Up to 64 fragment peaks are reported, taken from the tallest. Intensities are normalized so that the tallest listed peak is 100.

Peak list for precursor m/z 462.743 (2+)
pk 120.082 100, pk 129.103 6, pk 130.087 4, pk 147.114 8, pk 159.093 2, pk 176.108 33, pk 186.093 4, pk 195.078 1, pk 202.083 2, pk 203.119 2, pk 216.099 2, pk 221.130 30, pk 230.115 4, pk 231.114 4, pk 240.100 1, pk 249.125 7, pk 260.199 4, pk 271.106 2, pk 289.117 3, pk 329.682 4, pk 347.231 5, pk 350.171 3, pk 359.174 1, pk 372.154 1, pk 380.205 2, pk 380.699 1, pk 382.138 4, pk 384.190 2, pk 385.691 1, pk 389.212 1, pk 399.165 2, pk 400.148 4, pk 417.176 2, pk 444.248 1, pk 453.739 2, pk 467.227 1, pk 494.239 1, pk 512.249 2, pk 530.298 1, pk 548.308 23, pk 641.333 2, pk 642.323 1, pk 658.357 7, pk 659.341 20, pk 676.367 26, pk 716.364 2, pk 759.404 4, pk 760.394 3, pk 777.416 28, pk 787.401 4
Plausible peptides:
* FTQSNSLK (confidence 99%)
Mods: none
Molecular formula: C40H65N11O14
Calculated monoisotopic mass: 923.4712 Da
Share of listed intensity explained: 81%
Organism: Trichoplusia ni
Measured neutral mass: 923.471 Da
Ion assignments: 120.082 immonium F; 129.103 y1-H2O; 130.087 y1-NH3; 147.114 y1; 202.083 SN internal; 216.099 QS internal; 221.130 a2; 230.115 TQ internal; 231.114 b2-H2O; 249.125 b2; 260.199 y2; 271.106 SNS-H2O internal; 289.117 SNS internal; 329.682 y6-H2O 2+; 347.231 y3; 359.174 b3-H2O; 380.205 y7-H2O 2+; 380.699 y7-NH3 2+; 389.212 y7 2+; 417.176 QSNS internal; 444.248 y4-NH3; 453.739 prec-H2O 2+; 530.298 y5-H2O; 548.308 y5; 658.357 y6-H2O; 659.341 y6-NH3; 676.367 y6; 759.404 y7-H2O; 760.394 y7-NH3; 777.416 y7

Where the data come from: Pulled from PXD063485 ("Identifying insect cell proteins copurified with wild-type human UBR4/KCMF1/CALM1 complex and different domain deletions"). Organism: Trichoplusia ni. The sample: strain: High Five cells; material: purified recombinant human UBR4/KCMF1/CALM1 complex with copurified insect proteins; extract: HisTrap affinity and size-exclusion purification. Proteins were proteolysed with trypsin. The spectra come from Orbitrap Exploris 480, and fragmentation was by HCD.